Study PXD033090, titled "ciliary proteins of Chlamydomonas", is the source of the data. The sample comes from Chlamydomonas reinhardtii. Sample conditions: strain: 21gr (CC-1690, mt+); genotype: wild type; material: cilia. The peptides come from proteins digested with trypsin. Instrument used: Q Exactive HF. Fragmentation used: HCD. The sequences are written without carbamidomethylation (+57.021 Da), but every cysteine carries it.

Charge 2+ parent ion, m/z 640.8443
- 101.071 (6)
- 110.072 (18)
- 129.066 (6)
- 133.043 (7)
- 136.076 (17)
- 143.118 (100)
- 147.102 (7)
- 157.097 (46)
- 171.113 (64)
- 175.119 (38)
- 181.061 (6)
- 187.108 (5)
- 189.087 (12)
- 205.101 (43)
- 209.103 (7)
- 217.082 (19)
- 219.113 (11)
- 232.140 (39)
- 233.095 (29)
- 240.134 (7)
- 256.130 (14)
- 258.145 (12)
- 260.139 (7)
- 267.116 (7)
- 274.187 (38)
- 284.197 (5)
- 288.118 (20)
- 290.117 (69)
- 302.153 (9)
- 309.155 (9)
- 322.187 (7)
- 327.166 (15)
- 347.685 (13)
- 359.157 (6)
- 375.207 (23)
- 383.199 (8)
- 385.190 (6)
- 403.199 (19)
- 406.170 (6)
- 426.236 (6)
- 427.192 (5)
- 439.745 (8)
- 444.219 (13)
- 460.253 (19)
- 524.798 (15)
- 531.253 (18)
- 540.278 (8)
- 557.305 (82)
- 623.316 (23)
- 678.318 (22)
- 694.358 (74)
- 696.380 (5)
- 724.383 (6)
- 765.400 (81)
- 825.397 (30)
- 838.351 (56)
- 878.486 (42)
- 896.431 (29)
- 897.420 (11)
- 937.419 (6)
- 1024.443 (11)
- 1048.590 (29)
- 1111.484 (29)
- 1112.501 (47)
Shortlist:
1) TMGLIAHPGEVR | almost certain
Monoisotopic mass: 1279.6707 Da
Error: +2.6 ppm
Share of listed intensity explained: 48%
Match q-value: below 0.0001
From protein: Cilia- and flagella-associated protein 251 (CHLRE_03g185650v5, A0A2K3DY12)
Taxon: Chlamydomonas reinhardtii
Observed mass: 1279.674 Da
Order taken from the database: T1-M2, G9-E10
What each peak is:
mz,ion
110.072,Imm-H
175.119,y1
205.101,a2
209.103,int AH
233.095,b2
274.187,y2
284.197,int GLI
290.117,b3
302.153,int MGL
322.187,int IAH
347.685,y6 2+
375.207,a4
383.199,y7 2+
385.190,b4-H2O
403.199,b4
439.745,y8 2+
460.253,y4
524.798,y10 2+
540.278,y5-NH3
557.305,y5
694.358,y6
724.383,b7
765.400,y7
878.486,y8
1048.590,y10
Probable co-eluting peptide: AVSEAMAYGVER (2+), giving b2 171.113, b3 258.145, y5 623.316, y7 825.397, y8 896.431, y10 1112.501